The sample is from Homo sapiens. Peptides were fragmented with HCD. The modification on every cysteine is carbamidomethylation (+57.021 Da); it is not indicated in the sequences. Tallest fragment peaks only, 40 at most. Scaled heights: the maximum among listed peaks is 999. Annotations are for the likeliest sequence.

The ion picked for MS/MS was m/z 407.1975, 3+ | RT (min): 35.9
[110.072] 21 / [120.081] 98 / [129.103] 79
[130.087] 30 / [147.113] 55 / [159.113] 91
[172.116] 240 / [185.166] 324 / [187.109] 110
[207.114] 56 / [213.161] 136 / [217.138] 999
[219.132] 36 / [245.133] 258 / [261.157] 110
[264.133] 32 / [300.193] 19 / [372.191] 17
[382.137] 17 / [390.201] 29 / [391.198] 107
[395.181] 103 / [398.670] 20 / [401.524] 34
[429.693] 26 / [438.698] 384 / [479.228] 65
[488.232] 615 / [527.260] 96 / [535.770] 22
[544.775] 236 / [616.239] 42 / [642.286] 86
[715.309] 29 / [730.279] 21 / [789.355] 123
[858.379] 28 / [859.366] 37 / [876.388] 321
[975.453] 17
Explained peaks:
* 147.11 = y1
* 261.16 = y2
* 390.20 = y3
* 527.26 = y4
* 264.13 = y4(2+)
* 642.29 = y5
* 789.36 = y6
* 395.18 = y6(2+)
* 876.39 = y7
* 438.70 = y7(2+)
* 975.45 = y8
* 488.23 = y8(2+)
* 544.78 = y9(2+)
* 245.13 = b2
* 129.10 = y1-18
* 130.09 = y1-17
* 372.19 = y3-18
* 858.38 = y7-18
* 859.37 = y7-17
* 429.69 = y7-18(2+)
* 479.23 = y8-18(2+)
* 535.77 = y9-18(2+)
* 217.14 = a2
* 401.52 = p-17(3+)
* 159.11 = int VS-28
* 185.17 = int LV-28
* 187.11 = int VS
* 213.16 = int LV
* 300.19 = int LVS
* 382.14 = int DHE
* 110.07 = imm. H
* 120.08 = imm. F
Best match: MLVSFDHENK (prob. 99%)
PTMs: none
Elemental formula: C53H82N14O17S
Monoisotopic mass: 1218.5703 Da
Mass error: +0.3 ppm
Bond coverage: 9 of 9
Measured neutral mass: 1218.571 Da